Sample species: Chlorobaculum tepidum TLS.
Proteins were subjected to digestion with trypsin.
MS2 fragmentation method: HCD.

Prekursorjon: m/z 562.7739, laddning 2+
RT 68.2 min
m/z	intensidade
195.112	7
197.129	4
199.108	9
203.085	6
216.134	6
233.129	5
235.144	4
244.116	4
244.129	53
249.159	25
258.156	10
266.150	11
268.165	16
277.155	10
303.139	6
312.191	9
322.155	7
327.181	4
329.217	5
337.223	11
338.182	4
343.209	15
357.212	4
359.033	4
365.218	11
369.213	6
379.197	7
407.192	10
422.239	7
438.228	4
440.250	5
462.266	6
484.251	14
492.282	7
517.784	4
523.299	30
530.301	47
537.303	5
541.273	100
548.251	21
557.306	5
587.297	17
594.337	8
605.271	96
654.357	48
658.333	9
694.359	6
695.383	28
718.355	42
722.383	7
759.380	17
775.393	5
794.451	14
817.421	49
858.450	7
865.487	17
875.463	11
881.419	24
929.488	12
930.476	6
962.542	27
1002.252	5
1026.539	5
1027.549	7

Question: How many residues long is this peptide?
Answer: Length: 10 residues.

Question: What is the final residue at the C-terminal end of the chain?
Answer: Arginine, symbol R.

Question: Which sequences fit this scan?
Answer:
1. SGVYLGPEM[+15.9949]R (prob. 99%)

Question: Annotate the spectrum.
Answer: 216.134 -> a3; 244.129 -> b3; 258.156 -> y2-CH4SO; 268.165 -> int. LGP; 303.139 -> y5(2+); 322.155 -> y2; 379.197 -> a4; 407.192 -> b4; 484.251 -> y4-CH4SO; 541.273 -> y5-CH4SO; 548.251 -> y4; 605.271 -> y5; 654.357 -> y6-CH4SO; 718.355 -> y6; 817.421 -> y7-CH4SO; 881.419 -> y7

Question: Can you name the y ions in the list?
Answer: y2, y4, y5, y6 and y7.

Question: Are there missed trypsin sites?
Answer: None were missed.

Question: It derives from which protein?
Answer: Carbamoyl-phosphate synthase, large subunit (carB2, Q8KC34), residues 443 to 452.